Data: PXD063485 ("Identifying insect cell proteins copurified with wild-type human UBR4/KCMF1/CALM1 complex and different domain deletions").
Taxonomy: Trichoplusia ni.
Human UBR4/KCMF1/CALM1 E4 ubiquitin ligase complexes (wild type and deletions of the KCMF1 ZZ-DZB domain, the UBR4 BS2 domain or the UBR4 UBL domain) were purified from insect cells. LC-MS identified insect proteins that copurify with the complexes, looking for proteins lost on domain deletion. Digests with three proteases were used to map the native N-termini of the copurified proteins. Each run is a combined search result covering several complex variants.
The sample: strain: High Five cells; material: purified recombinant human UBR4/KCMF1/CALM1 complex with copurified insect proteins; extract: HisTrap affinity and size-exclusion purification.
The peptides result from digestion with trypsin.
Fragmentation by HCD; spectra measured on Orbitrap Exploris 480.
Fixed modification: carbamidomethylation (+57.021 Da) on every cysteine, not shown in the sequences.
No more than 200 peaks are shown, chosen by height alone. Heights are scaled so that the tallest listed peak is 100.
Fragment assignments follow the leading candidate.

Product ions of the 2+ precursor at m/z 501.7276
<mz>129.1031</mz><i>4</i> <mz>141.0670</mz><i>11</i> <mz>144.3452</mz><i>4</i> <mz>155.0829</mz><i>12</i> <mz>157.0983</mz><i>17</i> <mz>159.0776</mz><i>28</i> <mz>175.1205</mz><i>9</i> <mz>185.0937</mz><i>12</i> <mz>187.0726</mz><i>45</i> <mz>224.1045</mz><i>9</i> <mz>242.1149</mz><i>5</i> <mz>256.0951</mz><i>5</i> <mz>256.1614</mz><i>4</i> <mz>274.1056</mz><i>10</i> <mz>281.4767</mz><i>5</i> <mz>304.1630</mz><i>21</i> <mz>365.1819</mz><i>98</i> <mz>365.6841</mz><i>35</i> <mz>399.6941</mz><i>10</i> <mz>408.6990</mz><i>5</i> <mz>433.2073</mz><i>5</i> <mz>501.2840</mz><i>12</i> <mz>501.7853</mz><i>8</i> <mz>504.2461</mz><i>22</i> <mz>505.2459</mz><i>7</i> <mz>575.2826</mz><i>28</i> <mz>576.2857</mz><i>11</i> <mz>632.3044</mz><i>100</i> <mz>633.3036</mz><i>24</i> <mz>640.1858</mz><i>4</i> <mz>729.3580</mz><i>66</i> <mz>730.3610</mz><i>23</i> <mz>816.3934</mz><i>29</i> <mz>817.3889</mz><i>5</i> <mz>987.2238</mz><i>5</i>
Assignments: 175.12 y_1 | 304.16 y_2 | 433.21 y_3 | 504.25 y_4 | 575.28 y_5 | 632.30 y_6 | 729.36 y_7 | 365.18 y_7^2+ | 816.39 y_8 | 408.70 y_8^2+ | 187.07 b_2 | 274.11 b_3 | 399.69 y_8-H2O^2+ | 256.10 b_3-H2O | 159.08 a_2 | 155.08 int PG | 157.10 int SP-CO | 185.09 int SP | 224.10 int SPG-H2O | 242.11 int SPG | 365.68 y_7^2+ M+1 | 505.25 y_4 M+1 | 576.29 y_5 M+1 | 633.30 y_6 M+1 | 730.36 y_7 M+1
Possible identities:
1. GESPGAAEER | 99%
Mods: none; Elemental formula: C39H63N13O18; Monoisotopic mass: 1001.4414 Da; Matched intensity: 91%; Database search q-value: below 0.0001; Protein match: Ataxin-2-like protein (LOC113495904, A0A7E5VQT9); Residues: 510-519; Protein's organism: Trichoplusia ni